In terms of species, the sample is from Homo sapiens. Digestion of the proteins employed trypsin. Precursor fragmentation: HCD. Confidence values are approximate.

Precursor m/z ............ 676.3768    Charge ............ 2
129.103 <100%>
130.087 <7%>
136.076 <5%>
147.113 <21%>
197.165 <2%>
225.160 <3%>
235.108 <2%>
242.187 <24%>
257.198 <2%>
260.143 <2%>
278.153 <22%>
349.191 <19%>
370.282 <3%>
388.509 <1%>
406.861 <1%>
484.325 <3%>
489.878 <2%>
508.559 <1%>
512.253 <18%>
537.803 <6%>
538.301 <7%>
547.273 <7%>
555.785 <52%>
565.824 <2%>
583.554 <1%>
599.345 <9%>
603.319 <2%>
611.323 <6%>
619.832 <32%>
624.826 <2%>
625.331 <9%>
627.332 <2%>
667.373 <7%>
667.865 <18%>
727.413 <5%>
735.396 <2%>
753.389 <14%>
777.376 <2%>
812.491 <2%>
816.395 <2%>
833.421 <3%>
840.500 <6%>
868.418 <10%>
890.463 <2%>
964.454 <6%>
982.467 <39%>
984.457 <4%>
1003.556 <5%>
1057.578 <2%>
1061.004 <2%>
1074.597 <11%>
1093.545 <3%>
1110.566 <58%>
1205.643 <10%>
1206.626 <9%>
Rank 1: LKKNDQIYAMK, firm
Molecular formula: C60H102N16O17S | Error: +4.5 ppm | Share of listed intensity explained: 93% | Cleavages seen: 10 of 10 | Protein's organism: Homo sapiens | Observed mass: 1350.739 Da
Peak identities: 129.103 (y1-H2O); 130.087 (y1-NH3); 136.076 (Y immonium); 147.113 (y1); 225.160 (b2-NH3); 235.108 (int(YA)); 242.187 (b2); 257.198 (int(KK)); 260.143 (y2-H2O); 278.153 (y2); 349.191 (y3); 370.282 (b3); 484.325 (b4); 512.253 (y4); 537.803 (b9^2); 538.301 (b9^2 isotope); 547.273 (y9-NH3^2); 555.785 (y9^2); 599.345 (b5); 603.319 (b10^2); 611.323 (y10-NH3^2); 619.832 (y10^2); 625.331 (y5); 667.373 (precursor-H2O^2); 667.865 (precursor-NH3^2); 727.413 (b6); 753.389 (y6); 840.500 (b7); 868.418 (y7); 964.454 (y8-H2O); 982.467 (y8); 1003.556 (b8); 1057.578 (b9-NH3); 1074.597 (b9); 1093.545 (y9-NH3); 1110.566 (y9); 1205.643 (b10)